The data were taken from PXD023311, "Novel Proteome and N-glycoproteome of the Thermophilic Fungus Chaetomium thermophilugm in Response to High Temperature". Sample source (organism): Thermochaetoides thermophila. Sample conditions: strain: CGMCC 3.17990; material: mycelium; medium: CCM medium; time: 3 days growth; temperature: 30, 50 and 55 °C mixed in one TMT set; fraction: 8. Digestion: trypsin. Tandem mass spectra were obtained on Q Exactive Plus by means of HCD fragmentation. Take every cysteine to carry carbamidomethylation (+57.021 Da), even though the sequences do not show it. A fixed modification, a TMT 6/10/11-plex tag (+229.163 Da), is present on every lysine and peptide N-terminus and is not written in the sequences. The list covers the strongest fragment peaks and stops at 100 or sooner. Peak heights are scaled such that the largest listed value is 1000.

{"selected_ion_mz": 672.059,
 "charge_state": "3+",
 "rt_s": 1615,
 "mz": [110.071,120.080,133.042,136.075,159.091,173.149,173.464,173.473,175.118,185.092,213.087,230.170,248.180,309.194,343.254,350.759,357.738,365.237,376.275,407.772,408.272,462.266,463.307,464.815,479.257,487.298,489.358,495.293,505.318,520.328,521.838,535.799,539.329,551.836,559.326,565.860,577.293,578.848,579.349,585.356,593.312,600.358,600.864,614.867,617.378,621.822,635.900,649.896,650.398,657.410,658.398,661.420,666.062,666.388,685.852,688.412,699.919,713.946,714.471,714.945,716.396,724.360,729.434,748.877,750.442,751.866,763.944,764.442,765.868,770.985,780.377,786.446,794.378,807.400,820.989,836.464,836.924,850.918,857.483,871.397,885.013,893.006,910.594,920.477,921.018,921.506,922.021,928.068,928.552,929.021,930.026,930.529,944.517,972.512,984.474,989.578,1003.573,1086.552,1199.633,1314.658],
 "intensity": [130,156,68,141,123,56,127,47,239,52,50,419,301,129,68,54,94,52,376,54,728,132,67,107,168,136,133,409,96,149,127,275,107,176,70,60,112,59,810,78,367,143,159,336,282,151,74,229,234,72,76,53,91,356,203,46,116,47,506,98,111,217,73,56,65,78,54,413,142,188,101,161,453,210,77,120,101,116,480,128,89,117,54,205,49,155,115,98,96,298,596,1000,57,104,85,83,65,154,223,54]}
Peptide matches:
1. LKDINDALGELQAR 99%
Modified residues: only the fixed ones
Cleavages seen: 12 of 13
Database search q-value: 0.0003
Organism: Chaetomium thermophilum
Stretches of unproven order: L8-G9
Peak assignments: 175.118 [y1] | 230.170 [intact tag] | 343.254 [b1] | 350.759 [b2++] | 408.272 [b3++] | 464.815 [b4++] | 487.298 [y4] | 521.838 [b5++] | 579.349 [b6++] | 614.867 [b7++] | 666.062 [parent-H2O+++] | 666.388 [parent-NH3+++] | 699.919 [b9++] | 764.442 [b10++] | 786.446 [y7] | 820.989 [b11++] | 836.464 [y13++] | 857.483 [y8] | 885.013 [b12++] | 972.512 [y9] | 1086.552 [y10] | 1199.633 [y11] | 1314.658 [y12]